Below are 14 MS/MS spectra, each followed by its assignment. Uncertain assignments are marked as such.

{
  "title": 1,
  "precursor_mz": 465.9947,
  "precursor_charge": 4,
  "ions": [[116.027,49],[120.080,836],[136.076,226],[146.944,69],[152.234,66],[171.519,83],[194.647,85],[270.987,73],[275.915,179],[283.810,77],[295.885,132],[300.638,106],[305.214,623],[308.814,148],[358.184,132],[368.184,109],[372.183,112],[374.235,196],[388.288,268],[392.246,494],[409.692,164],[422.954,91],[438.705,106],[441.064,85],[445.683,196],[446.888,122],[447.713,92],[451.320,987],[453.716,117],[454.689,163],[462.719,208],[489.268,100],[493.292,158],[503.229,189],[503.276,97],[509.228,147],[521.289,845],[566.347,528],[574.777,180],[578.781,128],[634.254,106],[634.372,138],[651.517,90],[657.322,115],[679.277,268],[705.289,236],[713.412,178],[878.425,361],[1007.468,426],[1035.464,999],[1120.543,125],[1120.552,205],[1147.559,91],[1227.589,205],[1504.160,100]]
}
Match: [+304.2071]-SELAYEIFDK[+304.2071] plus a calcium ion in place of two protons (+37.947 Da), site not determined
Estimated confidence: 0.90
Other candidates: n/a
Protein's organism: Mus musculus
Interpreted peaks:
* 120.08 = imm. F
* 136.08 = imm. Y
* 305.21 = intact tag
* 368.18 = y9 4+
* 392.25 = b1
* 451.32 = y1
* 493.29 = a2
* 503.28 = b2-H2O
* 521.29 = b2
* 566.35 = y2
* 578.78 = y6 2+
* 634.37 = b3
* 713.41 = y3
* 1007.47 = a6
* 1035.46 = b6
* 1227.59 = y7

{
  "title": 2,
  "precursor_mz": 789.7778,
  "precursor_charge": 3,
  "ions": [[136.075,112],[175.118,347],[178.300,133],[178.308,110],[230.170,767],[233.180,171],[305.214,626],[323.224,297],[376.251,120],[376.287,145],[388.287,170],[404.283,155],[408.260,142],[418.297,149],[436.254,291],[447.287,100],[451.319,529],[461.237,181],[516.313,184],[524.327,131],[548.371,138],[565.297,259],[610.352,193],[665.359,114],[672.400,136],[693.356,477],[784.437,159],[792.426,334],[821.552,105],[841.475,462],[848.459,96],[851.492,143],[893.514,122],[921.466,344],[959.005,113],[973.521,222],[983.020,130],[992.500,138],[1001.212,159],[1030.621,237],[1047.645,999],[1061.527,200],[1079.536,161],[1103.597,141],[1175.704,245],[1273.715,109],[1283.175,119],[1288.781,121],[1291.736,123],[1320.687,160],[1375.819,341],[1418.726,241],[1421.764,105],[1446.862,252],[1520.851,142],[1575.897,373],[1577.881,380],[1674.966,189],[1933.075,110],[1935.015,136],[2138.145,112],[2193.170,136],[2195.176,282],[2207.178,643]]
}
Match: [+304.2071]-MQ[+0.9840]QVEASLQPETLRK[+304.2071]
Estimated confidence: 0.98
Other candidates: n/a
Modifications: a TMTpro tag on the N-terminus, deamidation on Q2 and a TMTpro tag on K15 | Intensity explained: 47% | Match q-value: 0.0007 | Order taken from the database: P10-E11, T12-R14
Interpreted peaks:
* 305.21 = intact tag
* 408.26 = a1
* 436.25 = b1
* 451.32 = y1
* 524.33 = y6 2+
* 565.30 = b2
* 665.36 = a3
* 693.36 = b3
* 792.43 = b4
* 821.55 = y4
* 921.47 = b5
* 959.01 = b14 2+
* 992.50 = b6
* 1030.62 = y6-NH3
* 1047.65 = y6
* 1061.53 = b7-H2O
* 1079.54 = b7
* 1175.70 = y7
* 1288.78 = y8
* 1320.69 = b9
* 1375.82 = y9
* 1446.86 = y10
* 1575.90 = y11
* 1674.97 = y12

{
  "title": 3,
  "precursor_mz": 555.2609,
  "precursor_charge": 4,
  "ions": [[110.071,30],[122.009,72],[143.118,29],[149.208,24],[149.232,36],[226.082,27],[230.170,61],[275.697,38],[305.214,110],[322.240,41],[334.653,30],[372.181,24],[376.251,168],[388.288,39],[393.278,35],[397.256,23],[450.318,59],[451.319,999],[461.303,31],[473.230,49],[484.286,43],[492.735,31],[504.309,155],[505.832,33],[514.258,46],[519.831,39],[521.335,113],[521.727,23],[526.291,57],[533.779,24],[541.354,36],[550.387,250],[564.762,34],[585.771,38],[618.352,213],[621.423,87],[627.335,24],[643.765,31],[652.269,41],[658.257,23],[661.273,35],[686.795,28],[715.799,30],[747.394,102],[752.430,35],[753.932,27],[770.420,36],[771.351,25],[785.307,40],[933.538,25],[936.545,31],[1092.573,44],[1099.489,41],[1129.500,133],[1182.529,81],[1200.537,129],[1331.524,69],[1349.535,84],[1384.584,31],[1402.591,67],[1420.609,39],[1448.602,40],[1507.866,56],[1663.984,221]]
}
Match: [+304.2071]-AQNEVGSDAC[+45.9877]VC[+45.9877]AVK[+304.2071] plus an aluminium ion in place of three protons (+23.958 Da), site not determined
Estimated confidence: 0.40
Other candidates: none of these 0.60
Interpreted peaks:
* 275.70 = y2 2+
* 305.21 = intact tag
* 376.25 = b1
* 451.32 = y1
* 504.31 = b2
* 550.39 = y2
* 618.35 = b3
* 621.42 = y3
* 770.42 = y4
* 771.35 = b4
* 1129.50 = b8
* 1182.53 = b9-H2O
* 1200.54 = b9
* 1331.52 = b10-H2O
* 1349.54 = b10
* 1420.61 = a11
* 1448.60 = b11

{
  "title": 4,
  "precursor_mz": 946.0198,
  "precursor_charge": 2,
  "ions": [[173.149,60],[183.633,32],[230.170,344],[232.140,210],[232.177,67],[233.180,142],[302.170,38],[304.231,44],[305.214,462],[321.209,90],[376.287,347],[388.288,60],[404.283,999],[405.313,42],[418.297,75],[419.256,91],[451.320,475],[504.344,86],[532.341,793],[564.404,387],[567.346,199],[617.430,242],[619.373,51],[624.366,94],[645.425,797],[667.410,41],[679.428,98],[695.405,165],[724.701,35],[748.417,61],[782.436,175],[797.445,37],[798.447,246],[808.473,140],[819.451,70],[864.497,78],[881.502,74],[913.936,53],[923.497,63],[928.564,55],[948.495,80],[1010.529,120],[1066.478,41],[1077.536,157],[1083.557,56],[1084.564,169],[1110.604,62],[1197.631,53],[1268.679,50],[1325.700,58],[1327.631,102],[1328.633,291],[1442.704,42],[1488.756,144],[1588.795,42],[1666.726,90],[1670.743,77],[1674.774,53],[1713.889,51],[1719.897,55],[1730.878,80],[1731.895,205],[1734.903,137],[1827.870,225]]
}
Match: [+304.2071]-VYGASVSDEDLK[+304.2071]
Estimated confidence: 0.99
Other candidates: n/a
Modifications: a TMTpro tag on the N-terminus and a TMTpro tag on K12 | Intensity explained: 40% | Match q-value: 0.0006 | Protein's organism: Mus musculus | Order taken from the database: none
Interpreted peaks:
* 305.21 = intact tag
* 376.29 = a1
* 404.28 = b1
* 451.32 = y1
* 564.40 = y2
* 567.35 = b2
* 624.37 = b3
* 667.41 = a4
* 679.43 = y3
* 695.41 = b4
* 782.44 = b5
* 808.47 = y4
* 881.50 = b6
* 923.50 = y5
* 1010.53 = y6
* 1083.56 = b8
* 1327.63 = b10

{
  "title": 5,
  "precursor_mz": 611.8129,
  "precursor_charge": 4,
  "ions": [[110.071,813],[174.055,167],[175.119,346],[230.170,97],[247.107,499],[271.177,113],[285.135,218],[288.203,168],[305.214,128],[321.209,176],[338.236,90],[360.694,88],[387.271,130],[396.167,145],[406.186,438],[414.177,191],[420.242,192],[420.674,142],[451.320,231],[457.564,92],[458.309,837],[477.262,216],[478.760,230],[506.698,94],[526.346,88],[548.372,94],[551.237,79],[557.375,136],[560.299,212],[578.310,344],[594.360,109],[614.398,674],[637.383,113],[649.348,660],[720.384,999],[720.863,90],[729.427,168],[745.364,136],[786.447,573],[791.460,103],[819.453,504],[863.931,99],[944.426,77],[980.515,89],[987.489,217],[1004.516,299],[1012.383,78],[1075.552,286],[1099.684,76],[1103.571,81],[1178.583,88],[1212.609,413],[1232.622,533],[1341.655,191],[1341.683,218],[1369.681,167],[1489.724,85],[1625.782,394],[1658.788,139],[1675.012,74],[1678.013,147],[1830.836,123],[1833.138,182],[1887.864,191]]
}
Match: [+304.2071]-DGTAAVHFEHAW[+31.9898]GDGVAVLR
Estimated confidence: 0.90
Other candidates: n/a
Modifications: a TMTpro tag on the N-terminus and dioxidation on W12 | Intensity explained: 76% | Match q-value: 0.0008 | Protein's organism: Mus musculus | Order taken from the database: none
Interpreted peaks:
* 110.07 = imm. H
* 175.12 = y1
* 271.18 = y2-NH3
* 285.14 = internal-HF
* 288.20 = y2
* 305.21 = intact tag
* 387.27 = y3
* 396.17 = internal-HFE-H2O
* 414.18 = internal-HFE
* 420.24 = b1
* 458.31 = y4
* 477.26 = b2
* 478.76 = b7 2+
* 551.24 = internal-HFEH
* 557.38 = y5
* 560.30 = b3-H2O
* 578.31 = b3
* 614.40 = y6
* 649.35 = b4
* 720.38 = b5
* 720.86 = b11 2+
* 729.43 = y7
* 786.45 = y8
* 791.46 = a6
* 819.45 = b6
* 944.43 = b15 2+
* 987.49 = y9-NH3
* 1004.52 = y9
* 1075.55 = y10
* 1103.57 = b8
* 1212.61 = y11
* 1232.62 = b9
* 1341.66 = y12
* 1341.68 = a10
* 1369.68 = b10
* 1625.78 = y14
* 1658.79 = b12
* 1830.84 = b14
* 1887.86 = b15

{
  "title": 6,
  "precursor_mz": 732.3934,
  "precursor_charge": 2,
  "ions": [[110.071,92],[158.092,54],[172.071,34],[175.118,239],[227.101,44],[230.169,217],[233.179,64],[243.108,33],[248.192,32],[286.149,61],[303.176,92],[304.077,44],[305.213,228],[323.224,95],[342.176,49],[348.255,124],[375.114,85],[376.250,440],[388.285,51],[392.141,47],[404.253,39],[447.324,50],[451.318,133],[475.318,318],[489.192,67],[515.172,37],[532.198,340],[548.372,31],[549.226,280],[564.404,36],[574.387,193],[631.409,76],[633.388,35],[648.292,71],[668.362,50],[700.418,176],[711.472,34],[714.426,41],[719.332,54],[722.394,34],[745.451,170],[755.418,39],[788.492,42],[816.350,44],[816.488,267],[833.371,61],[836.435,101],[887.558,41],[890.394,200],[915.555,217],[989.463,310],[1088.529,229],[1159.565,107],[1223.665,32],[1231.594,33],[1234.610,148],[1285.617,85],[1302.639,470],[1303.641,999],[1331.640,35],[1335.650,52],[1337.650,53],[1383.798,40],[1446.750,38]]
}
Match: [+304.2071]-AVVGNAVPC[+45.9877]GAR
Estimated confidence: 0.90
Other candidates: n/a
Protein's organism: Mus musculus
Interpreted peaks:
* 158.09 = y1-NH3
* 172.07 = internal-GN
* 175.12 = y1
* 243.11 = internal-GNA
* 286.15 = y3-NH3
* 303.18 = y3
* 304.08 = internal-PC[+45.9877]G
* 305.21 = intact tag
* 342.18 = internal-VGNA
* 348.26 = a1
* 375.11 = internal-PC[+45.9877]GA
* 376.25 = b1
* 447.32 = a2
* 475.32 = b2
* 532.20 = y5-NH3
* 549.23 = y5
* 574.39 = b3
* 631.41 = b4
* 648.29 = y6
* 719.33 = y7
* 745.45 = b5
* 788.49 = a6
* 816.35 = y8-NH3
* 816.49 = b6
* 833.37 = y8
* 887.56 = a7
* 890.39 = y9
* 915.56 = b7
* 989.46 = y10
* 1088.53 = y11

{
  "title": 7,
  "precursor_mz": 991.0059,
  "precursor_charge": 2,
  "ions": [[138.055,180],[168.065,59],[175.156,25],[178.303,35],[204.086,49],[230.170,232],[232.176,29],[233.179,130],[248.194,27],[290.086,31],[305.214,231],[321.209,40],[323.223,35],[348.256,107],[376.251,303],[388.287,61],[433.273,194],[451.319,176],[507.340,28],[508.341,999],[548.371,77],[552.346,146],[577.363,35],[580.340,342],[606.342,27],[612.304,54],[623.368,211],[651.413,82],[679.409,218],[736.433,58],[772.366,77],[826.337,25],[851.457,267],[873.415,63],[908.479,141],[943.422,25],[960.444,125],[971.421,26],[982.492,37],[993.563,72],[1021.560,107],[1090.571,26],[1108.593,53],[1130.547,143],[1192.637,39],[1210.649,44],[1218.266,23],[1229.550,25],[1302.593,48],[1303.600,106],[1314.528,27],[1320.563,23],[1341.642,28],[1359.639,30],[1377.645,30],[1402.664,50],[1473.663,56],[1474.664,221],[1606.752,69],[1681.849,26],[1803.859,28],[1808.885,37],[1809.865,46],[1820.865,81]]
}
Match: [+304.2071]-AGFVGDGISTC[+45.9877]N[+0.9840]GK[+304.2071]
Estimated confidence: 0.90
Other candidates: n/a
Protein's organism: Mus musculus
Interpreted peaks:
* 305.21 = intact tag
* 348.26 = a1
* 376.25 = b1
* 433.27 = b2
* 451.32 = y1
* 508.34 = y2
* 552.35 = a3
* 580.34 = b3
* 606.34 = y3-NH3
* 623.37 = y3
* 651.41 = a4
* 679.41 = b4
* 736.43 = b5
* 772.37 = y4
* 851.46 = b6
* 873.42 = y5
* 908.48 = b7
* 943.42 = y6-NH3
* 960.44 = y6
* 982.49 = precursor-NH3 2+
* 993.56 = a8
* 1021.56 = b8
* 1108.59 = b9
* 1130.55 = y8
* 1302.59 = y10
* 1473.66 = b12

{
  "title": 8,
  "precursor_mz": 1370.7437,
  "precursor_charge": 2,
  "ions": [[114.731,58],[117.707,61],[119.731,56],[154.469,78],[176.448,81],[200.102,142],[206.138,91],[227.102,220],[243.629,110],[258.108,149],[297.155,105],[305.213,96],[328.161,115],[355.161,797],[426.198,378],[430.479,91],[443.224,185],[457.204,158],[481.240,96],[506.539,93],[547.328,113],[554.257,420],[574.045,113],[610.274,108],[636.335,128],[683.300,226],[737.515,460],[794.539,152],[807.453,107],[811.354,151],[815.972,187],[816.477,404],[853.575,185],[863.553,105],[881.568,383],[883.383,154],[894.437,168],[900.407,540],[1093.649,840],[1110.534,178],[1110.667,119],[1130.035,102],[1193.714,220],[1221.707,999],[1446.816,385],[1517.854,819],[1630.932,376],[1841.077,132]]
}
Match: [+304.2071]-K[+304.2071]GSPDQPQALPLPEQAQEQA
Estimated confidence: 0.90
Other candidates: n/a
Modifications: a TMTpro tag on the N-terminus and a TMTpro tag on K1 | Intensity explained: 80% | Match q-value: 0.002 | Protein's organism: Mus musculus | Order taken from the database: P4-D5, P7-Q8, P11-L12, P13-A20
Interpreted peaks:
* 200.10 = y2-H2O
* 227.10 = internal-PE
* 258.11 = internal-EQ
* 297.16 = internal-PQA
* 305.21 = intact tag
* 328.16 = internal-QAQ
* 355.16 = internal-PEQ
* 426.20 = internal-PEQA
* 457.20 = y4-H2O
* 554.26 = internal-PEQAQ
* 636.34 = internal-PLPEQA
* 683.30 = internal-PEQAQE
* 737.52 = b1
* 794.54 = b2
* 807.45 = b10-NH3 2+
* 815.97 = b10 2+
* 853.58 = a3
* 863.55 = b3-H2O
* 881.57 = b3
* 883.38 = y8-NH3
* 900.41 = y8
* 1093.65 = b5
* 1110.53 = y10
* 1193.71 = a6
* 1221.71 = b6
* 1446.82 = b8
* 1517.85 = b9
* 1630.93 = b10
* 1841.08 = b12

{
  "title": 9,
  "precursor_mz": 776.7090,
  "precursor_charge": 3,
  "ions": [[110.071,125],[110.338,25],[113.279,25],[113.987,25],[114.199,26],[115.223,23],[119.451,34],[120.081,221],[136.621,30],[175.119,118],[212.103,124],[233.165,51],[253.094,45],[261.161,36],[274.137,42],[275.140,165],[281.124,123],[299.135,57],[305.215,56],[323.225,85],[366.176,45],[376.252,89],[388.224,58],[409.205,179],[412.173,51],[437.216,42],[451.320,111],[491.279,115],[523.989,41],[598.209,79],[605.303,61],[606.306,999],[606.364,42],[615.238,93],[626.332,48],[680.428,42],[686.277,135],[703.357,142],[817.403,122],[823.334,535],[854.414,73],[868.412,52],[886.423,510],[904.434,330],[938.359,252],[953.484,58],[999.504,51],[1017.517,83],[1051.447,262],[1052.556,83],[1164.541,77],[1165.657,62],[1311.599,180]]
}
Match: [+304.2071]-ADDPNSIFLIDHAW[+3.9949]TC[+45.9877]R
Estimated confidence: 0.40
Other candidates: none of these 0.60
Interpreted peaks:
* 110.07 = imm. H
* 120.08 = imm. F
* 175.12 = y1
* 212.10 = internal-PN
* 233.17 = internal-IF-CO
* 253.09 = internal-DH
* 261.16 = internal-IF
* 281.12 = internal-PNS-H2O
* 299.14 = internal-PNS
* 305.22 = intact tag
* 366.18 = internal-IDH
* 376.25 = b1
* 412.17 = y6 2+
* 437.22 = internal-IDHA
* 491.28 = b2
* 598.21 = y4-NH3
* 606.31 = b3
* 615.24 = y4
* 686.28 = y5
* 703.36 = b4
* 817.40 = b5
* 823.33 = y6
* 886.42 = b6-H2O
* 904.43 = b6
* 938.36 = y7
* 999.50 = b7-H2O
* 1017.52 = b7
* 1051.45 = y8
* 1311.60 = y10

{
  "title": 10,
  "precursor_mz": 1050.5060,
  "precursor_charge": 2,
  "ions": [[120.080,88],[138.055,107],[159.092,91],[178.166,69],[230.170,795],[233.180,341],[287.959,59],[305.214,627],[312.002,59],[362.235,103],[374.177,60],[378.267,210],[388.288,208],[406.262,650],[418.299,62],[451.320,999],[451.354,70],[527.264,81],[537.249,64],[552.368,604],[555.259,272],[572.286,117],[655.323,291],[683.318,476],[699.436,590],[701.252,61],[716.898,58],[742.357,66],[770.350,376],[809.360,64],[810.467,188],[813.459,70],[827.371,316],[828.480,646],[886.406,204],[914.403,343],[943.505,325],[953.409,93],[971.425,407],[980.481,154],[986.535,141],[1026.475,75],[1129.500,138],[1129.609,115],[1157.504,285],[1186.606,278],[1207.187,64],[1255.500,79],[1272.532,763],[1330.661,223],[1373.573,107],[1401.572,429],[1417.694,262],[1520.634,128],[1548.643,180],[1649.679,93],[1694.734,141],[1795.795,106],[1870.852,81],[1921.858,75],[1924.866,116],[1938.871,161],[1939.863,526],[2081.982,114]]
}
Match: [+304.2071]-TC[+45.9877]QSGSGWDEFTK[+304.2071]
Estimated confidence: 0.90
Other candidates: n/a
Protein's organism: Mus musculus
Interpreted peaks:
* 120.08 = imm. F
* 159.09 = imm. W
* 305.21 = intact tag
* 378.27 = a1
* 406.26 = b1
* 451.32 = y1
* 527.26 = a2
* 537.25 = b2-H2O
* 552.37 = y2
* 555.26 = b2
* 655.32 = a3
* 683.32 = b3
* 699.44 = y3
* 742.36 = a4
* 770.35 = b4
* 809.36 = b5-H2O
* 810.47 = y4-H2O
* 827.37 = b5
* 828.48 = y4
* 886.41 = a6
* 914.40 = b6
* 943.51 = y5
* 953.41 = b7-H2O
* 971.43 = b7
* 1157.50 = b8
* 1186.61 = y7
* 1255.50 = b9-NH3
* 1272.53 = b9
* 1330.66 = y9
* 1373.57 = a10
* 1401.57 = b10
* 1417.69 = y10
* 1548.64 = b11
* 1649.68 = b12
* 1694.73 = y12

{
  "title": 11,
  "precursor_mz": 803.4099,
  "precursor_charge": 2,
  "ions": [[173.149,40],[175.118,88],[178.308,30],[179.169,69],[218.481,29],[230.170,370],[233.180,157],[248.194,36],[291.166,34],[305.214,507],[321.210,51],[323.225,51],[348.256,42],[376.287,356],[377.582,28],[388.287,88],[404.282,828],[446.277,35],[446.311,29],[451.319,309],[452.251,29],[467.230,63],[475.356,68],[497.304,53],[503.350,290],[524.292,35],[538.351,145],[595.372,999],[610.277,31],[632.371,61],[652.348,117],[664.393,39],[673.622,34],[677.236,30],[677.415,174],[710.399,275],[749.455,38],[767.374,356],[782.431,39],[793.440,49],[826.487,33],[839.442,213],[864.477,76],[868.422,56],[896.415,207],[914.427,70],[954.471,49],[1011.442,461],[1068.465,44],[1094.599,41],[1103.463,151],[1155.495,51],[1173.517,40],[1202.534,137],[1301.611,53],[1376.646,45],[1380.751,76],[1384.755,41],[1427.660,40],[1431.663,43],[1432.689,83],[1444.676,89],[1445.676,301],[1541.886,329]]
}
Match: [+304.2071]-VVC[+45.9877]DEN[+0.9840]GSK[+304.2071]
Estimated confidence: 0.90
Other candidates: n/a
Interpreted peaks:
* 305.21 = intact tag
* 376.29 = a1
* 404.28 = b1
* 451.32 = y1
* 475.36 = a2
* 503.35 = b2
* 538.35 = y2
* 595.37 = y3
* 652.35 = b3
* 710.40 = y4
* 767.37 = b4
* 839.44 = y5
* 868.42 = a5
* 896.42 = b5
* 954.47 = y6
* 1011.44 = b6
* 1068.47 = b7
* 1103.46 = y7
* 1155.50 = b8
* 1202.53 = y8

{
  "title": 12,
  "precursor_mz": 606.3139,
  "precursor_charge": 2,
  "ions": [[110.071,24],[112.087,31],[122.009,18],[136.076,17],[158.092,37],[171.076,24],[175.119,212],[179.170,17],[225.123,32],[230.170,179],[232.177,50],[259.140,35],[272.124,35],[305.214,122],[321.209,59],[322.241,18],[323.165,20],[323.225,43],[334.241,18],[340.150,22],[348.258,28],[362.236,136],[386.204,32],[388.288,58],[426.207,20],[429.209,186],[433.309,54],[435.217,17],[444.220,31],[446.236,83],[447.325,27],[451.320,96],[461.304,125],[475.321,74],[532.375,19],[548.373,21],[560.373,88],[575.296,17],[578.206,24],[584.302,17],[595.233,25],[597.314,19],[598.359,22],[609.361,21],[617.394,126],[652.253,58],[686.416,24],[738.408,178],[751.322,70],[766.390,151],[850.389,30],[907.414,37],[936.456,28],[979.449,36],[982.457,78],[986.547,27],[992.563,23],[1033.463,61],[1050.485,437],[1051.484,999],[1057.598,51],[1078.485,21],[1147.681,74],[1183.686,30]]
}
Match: [+304.2071]-GVVGC[+45.9877]P[+15.9949]GTR
Estimated confidence: 0.40
Other candidates: none of these 0.60
Interpreted peaks:
* 112.09 = imm. R-NH3
* 158.09 = y1-NH3
* 175.12 = y1
* 259.14 = y2-NH3
* 272.12 = internal-P[+15.9949]GT
* 305.21 = intact tag
* 334.24 = a1
* 362.24 = b1
* 429.21 = y4-NH3
* 433.31 = a2
* 446.24 = y4
* 461.30 = b2
* 532.38 = a3
* 560.37 = b3
* 578.21 = y5-NH3
* 595.23 = y5
* 617.39 = b4
* 652.25 = y6
* 751.32 = y7
* 766.39 = b5
* 850.39 = y8
* 936.46 = b7

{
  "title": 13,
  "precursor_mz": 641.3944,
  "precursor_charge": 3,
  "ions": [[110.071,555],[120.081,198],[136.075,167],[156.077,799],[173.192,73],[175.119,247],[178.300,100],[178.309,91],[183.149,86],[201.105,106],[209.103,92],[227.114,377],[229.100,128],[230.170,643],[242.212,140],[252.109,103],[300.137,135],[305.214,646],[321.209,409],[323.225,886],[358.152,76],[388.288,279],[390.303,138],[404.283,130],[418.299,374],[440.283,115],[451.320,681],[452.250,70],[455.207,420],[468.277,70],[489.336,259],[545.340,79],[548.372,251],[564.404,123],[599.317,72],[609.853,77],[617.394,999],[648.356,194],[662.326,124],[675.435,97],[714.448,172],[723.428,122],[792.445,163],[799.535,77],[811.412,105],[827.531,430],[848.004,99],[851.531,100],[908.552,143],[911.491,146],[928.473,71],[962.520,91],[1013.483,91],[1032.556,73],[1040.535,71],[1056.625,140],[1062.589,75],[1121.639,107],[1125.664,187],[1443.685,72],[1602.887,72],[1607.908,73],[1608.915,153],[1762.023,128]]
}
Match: [+304.2071]-YNK[+304.2071]GPW[+3.9949]LK[+304.2071]
Estimated confidence: 0.40
Other candidates: none of these 0.60
Interpreted peaks:
* 136.08 = imm. Y
* 305.21 = intact tag
* 440.28 = a1
* 451.32 = y1
* 468.28 = b1
* 564.40 = y2
* 851.53 = y4
* 908.55 = y5

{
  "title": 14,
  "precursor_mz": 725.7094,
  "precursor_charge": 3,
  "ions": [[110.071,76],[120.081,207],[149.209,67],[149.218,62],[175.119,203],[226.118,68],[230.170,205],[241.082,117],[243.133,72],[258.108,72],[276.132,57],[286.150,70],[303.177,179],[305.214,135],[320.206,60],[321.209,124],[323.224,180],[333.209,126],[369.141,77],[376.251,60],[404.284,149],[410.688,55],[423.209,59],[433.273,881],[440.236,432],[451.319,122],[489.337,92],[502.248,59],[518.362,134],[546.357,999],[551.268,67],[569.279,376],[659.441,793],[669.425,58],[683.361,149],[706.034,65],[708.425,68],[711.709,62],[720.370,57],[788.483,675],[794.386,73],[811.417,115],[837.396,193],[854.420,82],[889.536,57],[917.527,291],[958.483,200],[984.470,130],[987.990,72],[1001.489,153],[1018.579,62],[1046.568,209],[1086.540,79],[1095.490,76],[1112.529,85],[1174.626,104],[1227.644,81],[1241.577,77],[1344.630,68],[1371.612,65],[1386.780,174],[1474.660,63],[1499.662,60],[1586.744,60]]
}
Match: [+304.2071]-QILEEEQFQ[+0.9840]REHQR
Estimated confidence: 0.90
Other candidates: n/a
Modifications: a TMTpro tag on the N-terminus and deamidation on Q9 | Intensity explained: 68% | Protein's organism: Mus musculus | Order taken from the database: Q9-R10
Interpreted peaks:
* 110.07 = imm. H
* 120.08 = imm. F
* 175.12 = y1
* 243.13 = internal-LE
* 258.11 = internal-EQ
* 276.13 = internal-QF
* 286.15 = y2-NH3
* 303.18 = y2
* 305.21 = intact tag
* 423.21 = y3-NH3
* 433.27 = b1
* 440.24 = y3
* 518.36 = a2
* 546.36 = b2
* 551.27 = y4-H2O
* 569.28 = y4
* 659.44 = b3
* 788.48 = b4
* 837.40 = y6-NH3
* 854.42 = y6
* 889.54 = a5
* 917.53 = b5
* 984.47 = y7-NH3
* 1001.49 = y7
* 1018.58 = a6
* 1046.57 = b6
* 1112.53 = y8-NH3
* 1174.63 = b7
* 1499.66 = y11-NH3

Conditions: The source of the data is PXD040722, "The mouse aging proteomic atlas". The sample was sourced from Mus musculus. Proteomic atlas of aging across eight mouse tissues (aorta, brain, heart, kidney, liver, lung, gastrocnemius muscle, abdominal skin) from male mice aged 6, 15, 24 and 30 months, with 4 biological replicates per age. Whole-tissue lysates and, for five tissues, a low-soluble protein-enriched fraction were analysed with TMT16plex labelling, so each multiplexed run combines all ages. Proteins were subjected to digestion with trypsin. For these measurements the instrument was Orbitrap Fusion Lumos.